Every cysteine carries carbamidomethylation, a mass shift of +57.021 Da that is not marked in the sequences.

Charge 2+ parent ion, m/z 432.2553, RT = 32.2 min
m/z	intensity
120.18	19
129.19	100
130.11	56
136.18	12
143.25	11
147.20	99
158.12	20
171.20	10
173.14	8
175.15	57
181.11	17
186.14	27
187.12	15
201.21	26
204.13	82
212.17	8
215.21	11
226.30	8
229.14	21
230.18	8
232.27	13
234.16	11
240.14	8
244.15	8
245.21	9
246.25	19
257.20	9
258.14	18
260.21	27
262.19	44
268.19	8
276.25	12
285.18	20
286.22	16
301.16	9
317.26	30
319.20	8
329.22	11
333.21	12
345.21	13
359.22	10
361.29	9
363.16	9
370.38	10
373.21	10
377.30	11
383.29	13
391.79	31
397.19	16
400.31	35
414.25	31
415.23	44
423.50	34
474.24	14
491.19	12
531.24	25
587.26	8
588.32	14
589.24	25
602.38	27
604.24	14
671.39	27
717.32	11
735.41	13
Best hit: KM[Oxidation]NTLLK - secure
Elemental formula: C37H70N10O11S
Backbone bonds with an ion: 5 of 6
Neutral mass: 862.496 Da
Order taken from the database: N3-T4
Explained peaks:
* 129.19 = y1-H2O+
* 147.20 = y1+
* 423.50 = precursor-H2O++
* 260.21 = y2+
* 258.14 = b2-H2O+
* 474.24 = y4+ or b4-NH3+
* 604.24 = b5+
* 588.32 = y5+
* 735.41 = y6+
* 491.19 = b4+
* 276.25 = b2+
* 717.32 = b6+
* 373.21 = y3+ or b3-NH3+
* 587.26 = b5-NH3+

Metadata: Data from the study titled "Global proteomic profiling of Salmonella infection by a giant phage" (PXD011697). Taxonomy: Salmonella phage SPN3US. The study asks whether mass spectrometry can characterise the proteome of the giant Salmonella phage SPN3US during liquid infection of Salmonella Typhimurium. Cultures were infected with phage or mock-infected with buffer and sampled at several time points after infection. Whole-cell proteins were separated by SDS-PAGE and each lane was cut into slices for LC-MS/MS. Enzymatic digestion was performed using trypsin. Acquired on Orbitrap Fusion Lumos. Fragments were measured at unit resolution, so match them within 0.5 m/z.